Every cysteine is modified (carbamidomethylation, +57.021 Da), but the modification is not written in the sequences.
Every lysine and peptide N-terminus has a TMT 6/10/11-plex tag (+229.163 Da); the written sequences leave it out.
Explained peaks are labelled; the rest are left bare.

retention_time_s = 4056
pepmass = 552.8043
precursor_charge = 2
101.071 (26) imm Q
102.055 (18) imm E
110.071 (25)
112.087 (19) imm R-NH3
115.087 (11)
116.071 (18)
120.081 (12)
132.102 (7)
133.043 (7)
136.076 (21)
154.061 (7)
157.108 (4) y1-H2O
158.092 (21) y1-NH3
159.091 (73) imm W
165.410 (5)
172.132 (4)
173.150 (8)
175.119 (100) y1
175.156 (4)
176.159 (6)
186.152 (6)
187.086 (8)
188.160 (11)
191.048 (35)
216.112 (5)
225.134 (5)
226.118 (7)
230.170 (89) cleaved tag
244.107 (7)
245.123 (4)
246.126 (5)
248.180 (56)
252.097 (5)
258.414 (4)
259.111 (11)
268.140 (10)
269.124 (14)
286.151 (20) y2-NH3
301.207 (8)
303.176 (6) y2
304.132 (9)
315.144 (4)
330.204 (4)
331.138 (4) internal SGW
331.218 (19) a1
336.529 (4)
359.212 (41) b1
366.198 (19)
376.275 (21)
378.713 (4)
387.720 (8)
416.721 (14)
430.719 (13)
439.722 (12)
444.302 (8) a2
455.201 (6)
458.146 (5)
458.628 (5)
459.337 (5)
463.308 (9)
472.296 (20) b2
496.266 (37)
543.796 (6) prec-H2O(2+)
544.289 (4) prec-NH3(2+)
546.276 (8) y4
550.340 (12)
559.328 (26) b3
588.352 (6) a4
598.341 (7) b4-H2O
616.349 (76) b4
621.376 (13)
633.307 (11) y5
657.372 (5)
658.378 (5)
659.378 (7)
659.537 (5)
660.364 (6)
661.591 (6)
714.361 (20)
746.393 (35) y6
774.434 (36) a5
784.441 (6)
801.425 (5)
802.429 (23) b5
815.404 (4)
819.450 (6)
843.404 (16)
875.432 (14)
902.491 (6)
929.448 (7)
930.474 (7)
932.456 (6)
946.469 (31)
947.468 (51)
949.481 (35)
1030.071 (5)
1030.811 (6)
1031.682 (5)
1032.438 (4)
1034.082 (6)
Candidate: ELSGWQR (0.99)
PTMs: only the fixed ones
Precursor mass error: +1.3 ppm
Backbone bonds with an ion: 6 of 6
Protein match: Tight junction protein 2 (Tjp2, A0A3B2WCN9)
Location: 14-20
Residues the ladder does not order: none

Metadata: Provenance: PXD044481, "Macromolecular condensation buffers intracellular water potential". Source organism: Mus musculus. Recorded for this sample: material: primary lung fibroblasts; tmt channels: control, hypoosmotic, hyperosmotic, low temperature, high temperature (duplicates) mixed in one run. Digest: trypsin. Mass spectrometer Q Exactive, fragmentation HCD.